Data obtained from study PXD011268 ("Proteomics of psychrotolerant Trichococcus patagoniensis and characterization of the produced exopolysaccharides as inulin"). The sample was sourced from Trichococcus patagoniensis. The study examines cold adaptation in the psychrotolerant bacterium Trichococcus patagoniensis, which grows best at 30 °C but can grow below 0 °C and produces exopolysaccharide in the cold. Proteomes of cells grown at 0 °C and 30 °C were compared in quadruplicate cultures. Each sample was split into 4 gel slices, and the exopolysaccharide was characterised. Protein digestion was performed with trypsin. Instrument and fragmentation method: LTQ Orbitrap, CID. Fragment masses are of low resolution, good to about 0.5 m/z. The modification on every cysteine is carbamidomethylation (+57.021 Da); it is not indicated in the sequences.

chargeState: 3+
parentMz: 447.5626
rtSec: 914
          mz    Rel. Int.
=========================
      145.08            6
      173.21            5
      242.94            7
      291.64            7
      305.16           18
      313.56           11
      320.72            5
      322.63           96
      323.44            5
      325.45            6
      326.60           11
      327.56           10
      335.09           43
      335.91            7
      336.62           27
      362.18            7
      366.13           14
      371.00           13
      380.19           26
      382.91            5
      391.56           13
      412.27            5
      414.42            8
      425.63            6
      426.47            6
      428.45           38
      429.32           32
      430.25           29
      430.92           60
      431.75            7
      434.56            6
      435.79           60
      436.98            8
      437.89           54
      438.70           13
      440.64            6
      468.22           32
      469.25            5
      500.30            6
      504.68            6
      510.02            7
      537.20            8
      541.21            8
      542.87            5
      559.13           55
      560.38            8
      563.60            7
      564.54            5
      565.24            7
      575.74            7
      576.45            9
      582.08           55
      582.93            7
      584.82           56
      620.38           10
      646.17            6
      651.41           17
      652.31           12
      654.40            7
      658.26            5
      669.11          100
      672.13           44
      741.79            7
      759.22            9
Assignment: TAKEEISNYTGK
Estimated confidence: confident
Modified residues: none; Chemical formula: C57H93N15O22; Calculated monoisotopic mass: 1339.6620 Da; Mass error: +3.0 ppm; Intensity explained: 44%; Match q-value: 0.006; From protein: Aldehyde-alcohol dehydrogenase (C8U37_1337, A0A2T5I843); Residues: 16-27; Organism: Trichococcus patagoniensis; Observed mass: 1339.666 Da; Cleavage: one end was not made by the enzyme
Peak labels:
m/z 305.16: y(3)
m/z 335.09: y(6) 2+
m/z 336.62: b(6) 2+
m/z 371.00: b(7)-H2O 2+
m/z 380.19: b(7) 2+
m/z 391.56: y(7) 2+
m/z 468.22: y(4)
m/z 469.25: y(4) iso1
m/z 541.21: b(5)-H2O
m/z 559.13: b(5)
m/z 582.08: y(5)
m/z 582.93: y(5) iso1
m/z 584.82: y(10) 2+
m/z 620.38: y(11) 2+
m/z 669.11: y(6)
m/z 672.13: b(6)
m/z 759.22: b(7)